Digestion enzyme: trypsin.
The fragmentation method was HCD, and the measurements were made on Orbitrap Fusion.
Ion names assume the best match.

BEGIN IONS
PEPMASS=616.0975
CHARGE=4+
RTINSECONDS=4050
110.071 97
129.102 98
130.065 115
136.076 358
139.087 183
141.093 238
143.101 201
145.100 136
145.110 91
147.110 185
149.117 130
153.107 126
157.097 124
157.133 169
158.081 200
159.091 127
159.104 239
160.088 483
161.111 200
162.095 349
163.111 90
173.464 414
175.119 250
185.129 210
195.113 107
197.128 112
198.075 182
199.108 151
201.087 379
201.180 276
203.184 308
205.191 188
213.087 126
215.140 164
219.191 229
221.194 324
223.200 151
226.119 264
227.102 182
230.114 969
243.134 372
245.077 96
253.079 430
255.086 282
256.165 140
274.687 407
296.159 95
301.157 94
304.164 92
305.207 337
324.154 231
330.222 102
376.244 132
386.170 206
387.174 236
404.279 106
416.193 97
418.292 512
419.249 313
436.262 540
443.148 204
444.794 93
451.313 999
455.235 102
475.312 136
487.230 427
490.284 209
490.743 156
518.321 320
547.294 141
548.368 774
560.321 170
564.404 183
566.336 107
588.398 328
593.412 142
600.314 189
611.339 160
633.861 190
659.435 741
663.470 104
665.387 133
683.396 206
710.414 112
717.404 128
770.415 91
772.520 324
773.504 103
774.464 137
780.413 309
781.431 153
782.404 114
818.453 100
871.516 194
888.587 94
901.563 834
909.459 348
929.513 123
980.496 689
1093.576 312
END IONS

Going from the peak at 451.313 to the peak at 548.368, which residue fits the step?
Delta = 97.055; match: proline (P) (residue mass 97.053).

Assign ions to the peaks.
256.165,LAA internal
274.687,y2++
324.154,EPP internal
419.249,b1
436.262,y5++
451.313,y1
518.321,b2
548.368,y2
665.387,b3
774.464,y4
780.413,b4
871.516,y5
909.459,b5
980.496,b6
1093.576,b7

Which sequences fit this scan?
(itraq8)-NVFDEAILAALEPPEPK(itraq8) (99%)